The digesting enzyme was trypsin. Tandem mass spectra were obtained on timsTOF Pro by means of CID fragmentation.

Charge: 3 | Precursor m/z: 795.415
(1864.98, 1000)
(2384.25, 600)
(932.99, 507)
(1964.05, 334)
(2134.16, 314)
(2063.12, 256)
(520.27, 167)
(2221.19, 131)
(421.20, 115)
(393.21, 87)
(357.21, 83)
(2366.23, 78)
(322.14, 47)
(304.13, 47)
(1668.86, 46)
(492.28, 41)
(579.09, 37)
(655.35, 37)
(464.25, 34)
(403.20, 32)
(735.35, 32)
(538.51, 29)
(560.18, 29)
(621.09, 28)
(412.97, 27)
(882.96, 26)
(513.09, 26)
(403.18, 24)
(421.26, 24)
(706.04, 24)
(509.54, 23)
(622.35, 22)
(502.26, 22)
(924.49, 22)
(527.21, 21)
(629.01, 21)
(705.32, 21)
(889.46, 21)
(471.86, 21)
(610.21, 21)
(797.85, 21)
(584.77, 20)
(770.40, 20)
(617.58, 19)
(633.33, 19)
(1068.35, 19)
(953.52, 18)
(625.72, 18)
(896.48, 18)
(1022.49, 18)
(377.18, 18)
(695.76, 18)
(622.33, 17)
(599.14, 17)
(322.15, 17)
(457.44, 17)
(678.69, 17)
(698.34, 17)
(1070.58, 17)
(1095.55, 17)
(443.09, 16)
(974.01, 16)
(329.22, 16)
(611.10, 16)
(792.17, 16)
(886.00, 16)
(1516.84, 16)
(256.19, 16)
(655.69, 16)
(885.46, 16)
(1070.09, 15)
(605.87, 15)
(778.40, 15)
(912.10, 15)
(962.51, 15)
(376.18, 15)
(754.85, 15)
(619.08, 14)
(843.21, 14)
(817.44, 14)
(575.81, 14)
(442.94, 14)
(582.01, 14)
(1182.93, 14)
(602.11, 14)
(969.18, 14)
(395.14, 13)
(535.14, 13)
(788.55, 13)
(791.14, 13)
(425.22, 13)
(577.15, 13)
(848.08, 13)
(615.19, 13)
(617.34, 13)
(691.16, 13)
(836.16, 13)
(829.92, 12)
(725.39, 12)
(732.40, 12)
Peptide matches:
1) YSAVVPVIQYNKSSIDGVPYGK - 0.99
Monoisotopic mass: 2383.2424 Da | Observed mass: 2383.223 Da
Peak annotations: {"304.13": "b3-H2O", "322.14": "b3", "403.18": "internal-SSID", "403.20": "b4-H2O", "421.20": "b4", "464.25": "y4", "502.26": "b5-H2O", "520.27": "b5", "575.81": "y11²⁺", "725.39": "b13²⁺", "778.40": "y14²⁺", "882.96": "b16²⁺", "924.49": "y17-NH3²⁺", "932.99": "y17²⁺", "974.01": "y18-NH3²⁺", "1668.86": "y15", "1864.98": "y17", "1964.05": "y18", "2063.12": "y19", "2134.16": "y20", "2221.19": "y21", "2384.25": "precursor"}